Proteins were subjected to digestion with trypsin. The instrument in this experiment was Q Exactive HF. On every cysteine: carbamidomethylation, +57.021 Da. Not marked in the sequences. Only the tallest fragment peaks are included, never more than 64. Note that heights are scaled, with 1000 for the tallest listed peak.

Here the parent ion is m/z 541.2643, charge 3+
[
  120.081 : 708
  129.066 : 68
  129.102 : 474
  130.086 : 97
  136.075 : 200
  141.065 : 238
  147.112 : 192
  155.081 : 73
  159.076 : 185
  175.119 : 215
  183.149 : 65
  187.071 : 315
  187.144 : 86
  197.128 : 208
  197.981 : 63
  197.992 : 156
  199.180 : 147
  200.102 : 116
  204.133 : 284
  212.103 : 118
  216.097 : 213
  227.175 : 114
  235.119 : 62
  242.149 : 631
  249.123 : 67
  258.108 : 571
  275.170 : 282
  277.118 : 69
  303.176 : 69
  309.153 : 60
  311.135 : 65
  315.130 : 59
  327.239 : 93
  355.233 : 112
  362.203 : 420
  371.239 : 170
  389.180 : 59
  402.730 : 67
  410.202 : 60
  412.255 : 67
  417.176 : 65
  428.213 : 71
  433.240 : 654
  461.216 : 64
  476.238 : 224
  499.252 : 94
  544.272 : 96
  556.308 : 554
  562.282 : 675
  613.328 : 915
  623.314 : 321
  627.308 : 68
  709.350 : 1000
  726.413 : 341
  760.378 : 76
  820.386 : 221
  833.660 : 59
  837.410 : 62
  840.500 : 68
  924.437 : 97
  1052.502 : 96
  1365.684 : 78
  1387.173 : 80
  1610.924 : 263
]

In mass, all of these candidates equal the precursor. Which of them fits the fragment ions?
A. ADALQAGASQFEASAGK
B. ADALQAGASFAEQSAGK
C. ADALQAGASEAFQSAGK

A - ADALQAGASQFEASAGK. b and y ions that find a matching peak: 14 for A, 12 for B and 12 for C.

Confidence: 0.99
Fragment annotation:
y7 709.350
F immonium 120.081
y6 562.282
y5 433.240
b3 258.108
y1-H2O 129.102
y4 362.203
b2 187.071
y2 204.133
y3 275.170
y8-NH3 820.386
internal SQ 216.097
y1 147.112
a2 159.076
internal QA 200.102
y1-NH3 130.086
y9 924.437
y11 1052.502
y6-H2O 544.272
b5 499.252
internal DALQ 428.213
internal FE 277.118
b7 627.308
internal FE-CO 249.123
y8 837.410
y8-H2O 2+ 410.202
Another precursor seems to contribute: GALLLGPPGTGK (2+, m/z 540.82): b2 129.066, b3 242.149, b4 355.233, y6 556.308, y7 613.328, y8 726.413